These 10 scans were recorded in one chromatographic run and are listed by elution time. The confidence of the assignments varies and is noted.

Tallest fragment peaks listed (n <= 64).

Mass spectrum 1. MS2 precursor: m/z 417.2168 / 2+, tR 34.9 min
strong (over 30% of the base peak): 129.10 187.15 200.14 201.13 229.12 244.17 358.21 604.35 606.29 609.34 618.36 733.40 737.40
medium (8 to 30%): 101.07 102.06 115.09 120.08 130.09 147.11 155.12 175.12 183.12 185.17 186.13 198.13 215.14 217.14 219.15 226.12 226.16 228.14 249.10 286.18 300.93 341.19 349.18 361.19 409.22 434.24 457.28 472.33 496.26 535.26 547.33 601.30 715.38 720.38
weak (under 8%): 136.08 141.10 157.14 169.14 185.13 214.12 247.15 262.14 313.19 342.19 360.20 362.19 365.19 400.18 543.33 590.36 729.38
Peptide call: NIAWSDK
How sure: 90%
Chemical formula: C37H56N10O12
Peak labels:
- y1-H2O, 129.10
- y1-NH3, 130.09
- y1, 147.11
- a2, 200.14
- b2, 228.14
- y2, 262.14
- y3, 349.18
- y6^2, 360.20
- y4, 535.26
- y5, 606.29
Likely interfering peptide: VEFVNPK (2+), giving b2 229.12, y2 244.17, y3 358.21, y4 457.28, y5 604.35, y6 733.40

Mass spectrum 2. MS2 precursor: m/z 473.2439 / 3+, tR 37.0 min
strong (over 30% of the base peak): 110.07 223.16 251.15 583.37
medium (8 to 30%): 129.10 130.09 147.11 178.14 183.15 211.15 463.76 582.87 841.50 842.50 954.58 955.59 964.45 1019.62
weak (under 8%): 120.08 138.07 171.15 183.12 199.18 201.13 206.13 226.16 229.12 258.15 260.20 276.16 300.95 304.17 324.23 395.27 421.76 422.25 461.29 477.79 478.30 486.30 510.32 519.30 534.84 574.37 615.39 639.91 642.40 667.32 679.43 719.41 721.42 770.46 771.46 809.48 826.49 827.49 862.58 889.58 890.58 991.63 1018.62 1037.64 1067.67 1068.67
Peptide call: LDPKPDGYLDER
How sure: 90%
Chemical formula: C62H96N16O22
Peak labels:
- a2, 201.13
- b2, 229.12
- b5^2, 276.16
- y2, 304.17
- y8, 964.45

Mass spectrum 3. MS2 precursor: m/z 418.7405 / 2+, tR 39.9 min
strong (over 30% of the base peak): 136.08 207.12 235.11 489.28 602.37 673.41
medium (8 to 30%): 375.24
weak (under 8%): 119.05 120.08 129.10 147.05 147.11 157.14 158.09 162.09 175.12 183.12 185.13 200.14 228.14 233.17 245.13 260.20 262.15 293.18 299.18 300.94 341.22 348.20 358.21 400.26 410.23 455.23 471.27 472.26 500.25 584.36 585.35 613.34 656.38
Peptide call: YALNLSR
How sure: 99%
Chemical formula: C37H61N11O11
Peak labels:
- imm. Y, 136.08
- internal AL-CO, 157.14
- y1-NH3, 158.09
- y1, 175.12
- internal AL, 185.13
- internal LN-CO, 200.14
- a2, 207.12
- internal LN, 228.14
- b2, 235.11
- y2-NH3, 245.13
- y2, 262.15
- y5-NH3^2, 293.18
- internal ALN, 299.18
- internal LNL, 341.22
- b3, 348.20
- y3-NH3, 358.21
- y3, 375.24
- prec-NH3^2, 410.23
- y4-H2O, 471.27
- y4-NH3, 472.26
- y4, 489.28
- y5-H2O, 584.36
- y5-NH3, 585.35
- y5, 602.37
- y6-NH3, 656.38
- y6, 673.41

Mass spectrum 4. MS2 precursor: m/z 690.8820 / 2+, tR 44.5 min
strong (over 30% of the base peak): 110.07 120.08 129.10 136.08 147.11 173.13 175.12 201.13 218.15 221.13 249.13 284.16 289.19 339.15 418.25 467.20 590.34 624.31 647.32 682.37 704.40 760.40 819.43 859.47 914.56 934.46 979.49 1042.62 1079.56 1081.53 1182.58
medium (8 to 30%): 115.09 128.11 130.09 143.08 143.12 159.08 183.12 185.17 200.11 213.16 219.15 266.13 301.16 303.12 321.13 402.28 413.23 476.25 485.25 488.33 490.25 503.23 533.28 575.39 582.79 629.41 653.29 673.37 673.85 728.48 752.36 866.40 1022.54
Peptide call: NSHQWVNIIAAK
How sure: 99%
Chemical formula: C62H97N19O17
Peak labels:
- imm. H, 110.07
- y1-H2O, 129.10
- y1-NH3, 130.09
- y1, 147.11
- y2-NH3, 201.13
- y2, 218.15
- y3, 289.19
- b3-H2O, 321.13
- b3, 339.15
- y4, 402.28
- b4, 467.20
- b8^2, 490.25
- y10^2, 590.34
- y6, 629.41
- b5, 653.29
- prec-NH3^2, 682.37
- y7, 728.48
- b6, 752.36
- b7, 866.40
- y8, 914.56
- b8, 979.49
- y9, 1042.62

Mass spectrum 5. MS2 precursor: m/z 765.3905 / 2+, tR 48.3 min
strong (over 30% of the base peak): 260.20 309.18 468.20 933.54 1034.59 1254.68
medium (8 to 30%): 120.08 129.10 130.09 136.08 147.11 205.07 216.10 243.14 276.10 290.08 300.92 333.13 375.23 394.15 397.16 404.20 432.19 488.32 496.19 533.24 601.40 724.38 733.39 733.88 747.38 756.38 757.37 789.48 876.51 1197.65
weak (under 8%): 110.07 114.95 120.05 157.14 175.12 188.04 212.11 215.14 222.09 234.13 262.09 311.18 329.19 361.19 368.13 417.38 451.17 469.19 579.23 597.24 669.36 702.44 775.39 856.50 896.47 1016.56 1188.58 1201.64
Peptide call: AGM[+15.9949]GYTGSSTILDLK
How sure: 99%
Chemical formula: C65H108N16O24S
Peak labels:
- y1-H2O, 129.10
- y1-NH3, 130.09
- imm. Y, 136.08
- y1, 147.11
- internal GM[+15.9949], 205.07
- b3-CH4SO, 212.11
- internal TI, 215.14
- y2, 260.20
- internal GM[+15.9949]G, 262.09
- b3, 276.10
- b4, 333.13
- internal M[+15.9949]GY, 368.13
- y3, 375.23
- b5-CH4SO, 432.19
- a5, 468.20
- y4, 488.32
- b5, 496.19
- b6-CH4SO, 533.24
- b6-H2O, 579.23
- b6, 597.24
- y5, 601.40
- y6, 702.44
- prec-CH4SO^2, 733.39
- prec-H2O^2, 756.38
- y7, 789.48
- y8, 876.51
- y9, 933.54
- y10, 1034.59
- y11, 1197.65
- y12, 1254.68

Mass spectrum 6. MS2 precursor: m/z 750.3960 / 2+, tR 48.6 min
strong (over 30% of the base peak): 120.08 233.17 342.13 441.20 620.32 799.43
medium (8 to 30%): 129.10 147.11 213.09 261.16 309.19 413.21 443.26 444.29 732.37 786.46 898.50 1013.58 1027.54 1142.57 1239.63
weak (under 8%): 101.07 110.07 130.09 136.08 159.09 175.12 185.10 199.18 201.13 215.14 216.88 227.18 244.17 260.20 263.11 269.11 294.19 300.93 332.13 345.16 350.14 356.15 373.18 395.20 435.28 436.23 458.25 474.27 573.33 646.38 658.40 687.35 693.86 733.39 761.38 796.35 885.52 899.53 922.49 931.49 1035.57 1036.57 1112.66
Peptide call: IFPDEVPEEPSIK
How sure: 99%
Chemical formula: C69H106N14O23
Peak labels:
- imm. F, 120.08
- y1-H2O, 129.10
- y1-NH3, 130.09
- y1, 147.11
- internal PS, 185.10
- internal SI, 201.13
- internal PD, 213.09
- a2, 233.17
- y2, 260.20
- b2, 261.16
- internal PDE, 342.13
- internal PEE, 356.15
- internal PDEV, 441.20
- y4, 444.29
- y5, 573.33
- y11^2, 620.32
- y12^2, 693.86
- y7, 799.43
- y8, 898.50
- y9, 1027.54
- y10, 1142.57
- y11, 1239.63

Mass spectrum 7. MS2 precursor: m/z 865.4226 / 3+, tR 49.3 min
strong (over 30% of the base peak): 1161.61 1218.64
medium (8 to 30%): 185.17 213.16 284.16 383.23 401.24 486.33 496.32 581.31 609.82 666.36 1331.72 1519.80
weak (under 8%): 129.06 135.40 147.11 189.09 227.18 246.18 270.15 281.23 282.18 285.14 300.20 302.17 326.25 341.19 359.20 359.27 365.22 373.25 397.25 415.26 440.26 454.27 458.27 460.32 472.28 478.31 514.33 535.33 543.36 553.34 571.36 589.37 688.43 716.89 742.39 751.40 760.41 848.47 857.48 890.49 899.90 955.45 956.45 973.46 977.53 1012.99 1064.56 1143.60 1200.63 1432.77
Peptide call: IGENGVLLMM[+15.9949]SDSTNAERPEWTK
How sure: 30%
Runners-up: IGENGVLLM[+15.9949]MSDSTNAERPEWTK, 30%
Same sequence; the site is what is uncertain.
Peak labels for the first candidate:
- y1, 147.11
- y15^2, 899.90
- y16^2, 956.45
- y17^2, 1012.99

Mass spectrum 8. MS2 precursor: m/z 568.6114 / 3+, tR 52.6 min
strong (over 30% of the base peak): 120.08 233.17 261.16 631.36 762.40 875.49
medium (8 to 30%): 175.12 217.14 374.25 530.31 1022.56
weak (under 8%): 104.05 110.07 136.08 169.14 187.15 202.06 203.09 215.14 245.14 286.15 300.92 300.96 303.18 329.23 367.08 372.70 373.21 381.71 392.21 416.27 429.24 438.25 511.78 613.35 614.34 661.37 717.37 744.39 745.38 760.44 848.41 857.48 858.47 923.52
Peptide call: MMLDVHLM[+15.9949]VMNPEK
How sure: 25%
Runners-up: MM[+15.9949]LDVHLMVMNPEK, 15%; M[+15.9949]MLDVHLMVMNPEK, 15%
Same sequence; the site is what is uncertain.
Peak labels for the first candidate:
- imm. M, 104.05
- imm. H, 110.07
- y3, 373.21
- y6, 717.37

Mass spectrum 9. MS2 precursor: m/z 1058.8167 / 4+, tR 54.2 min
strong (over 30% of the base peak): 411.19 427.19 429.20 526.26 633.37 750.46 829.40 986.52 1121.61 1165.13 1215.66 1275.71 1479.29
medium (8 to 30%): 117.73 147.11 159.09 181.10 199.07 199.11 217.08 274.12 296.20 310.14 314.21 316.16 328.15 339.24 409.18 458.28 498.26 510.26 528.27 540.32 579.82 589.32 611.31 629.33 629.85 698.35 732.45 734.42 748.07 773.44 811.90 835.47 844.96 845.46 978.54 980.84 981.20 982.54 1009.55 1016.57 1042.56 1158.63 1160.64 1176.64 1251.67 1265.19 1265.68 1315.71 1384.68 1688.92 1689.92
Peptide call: [-17.0265]-QVSEVPLKNPTVPTETVTSPQTESIVHVANGHVLAMPSVR
How sure: 90%
Chemical formula: C185H303N51O60S
Peak labels:
- internal PT-H2O, 181.10
- internal SE-H2O, 199.07
- internal PT, 199.11
- internal SE, 217.08
- internal PTE-H2O, 310.14
- internal VSE, 316.16
- internal PTE, 328.15
- internal PLK, 339.24
- b4-H2O, 409.18
- b4, 427.19
- internal PTET, 429.20
- y4, 458.28
- a5, 498.26
- b5, 526.26
- internal PTETV, 528.27
- b11-H2O^2, 579.82
- y5, 589.32
- b12-NH3^2, 629.85
- y21^3, 748.07
- y7, 773.44
- b9, 978.54
- y28^3, 986.52
- y21^2, 1121.61
- b11-H2O, 1158.63
- y22^2, 1165.13
- b11, 1176.64
- y23^2, 1215.66
- y12, 1251.67
- y24^2, 1265.19
- b12, 1275.71
- y25^2, 1315.71
- y28^2, 1479.29

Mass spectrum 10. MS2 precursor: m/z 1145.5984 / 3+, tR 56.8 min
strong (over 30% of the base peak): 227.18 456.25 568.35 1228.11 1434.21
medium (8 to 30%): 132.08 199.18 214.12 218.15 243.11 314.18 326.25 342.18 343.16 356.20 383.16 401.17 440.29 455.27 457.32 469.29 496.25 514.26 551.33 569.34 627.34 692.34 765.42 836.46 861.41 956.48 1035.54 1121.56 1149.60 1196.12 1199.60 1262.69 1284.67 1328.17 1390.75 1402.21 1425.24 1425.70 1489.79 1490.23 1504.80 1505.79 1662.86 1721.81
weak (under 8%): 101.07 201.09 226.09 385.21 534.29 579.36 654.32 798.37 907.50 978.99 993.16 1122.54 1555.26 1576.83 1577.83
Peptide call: ILVNQPDSIGGVGDIYTDAM[+15.9949]RPSLTLGTGSWGK
How sure: 90%
Chemical formula: C150H240N40O50S
Peak labels:
- imm. Q, 101.07
- a2, 199.18
- internal VN, 214.12
- b2, 227.18
- internal NQ, 243.11
- b3, 326.25
- internal VNQ, 342.18
- internal VGDI, 385.21
- b4, 440.29
- internal LVNQ, 455.27
- b5-NH3, 551.33
- b5, 568.35
- y7, 692.34
- y18^2, 978.99
- y19^2, 1035.54
- y21^2, 1121.56
- y24-CH4SO^2, 1196.12
- y23^2, 1199.60
- y24^2, 1228.11
- y25^2, 1284.67
- y26^2, 1328.17
- y28-CH4SO^2, 1402.21
- y28-NH3^2, 1425.70
- y28^2, 1434.21
- y30^2, 1555.26
- y15, 1577.83
Likely interfering peptide: EAAEILSANGAINQAAADTFIAK (2+), giving b2 201.09, y2 218.15, b4 401.17, b5 514.26, y5 579.36, b6 627.34, y7 765.42, y8 836.46, y9 907.50, b10 956.48, y11 1149.60, y12 1262.69, y14 1390.75, y15 1504.80, y17 1662.86

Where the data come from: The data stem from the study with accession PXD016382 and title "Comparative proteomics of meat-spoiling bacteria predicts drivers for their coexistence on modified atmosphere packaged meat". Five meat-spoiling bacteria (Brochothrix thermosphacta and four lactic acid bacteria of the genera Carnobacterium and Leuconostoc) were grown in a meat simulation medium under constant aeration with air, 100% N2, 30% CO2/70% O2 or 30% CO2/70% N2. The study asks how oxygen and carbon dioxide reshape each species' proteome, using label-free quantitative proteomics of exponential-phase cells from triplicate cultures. Conditions of this sample: material: bacterial cells; medium: meat simulation medium; time: exponential growth phase. Proteolytic enzyme: trypsin. Instrument: Q Exactive HF-X, HCD.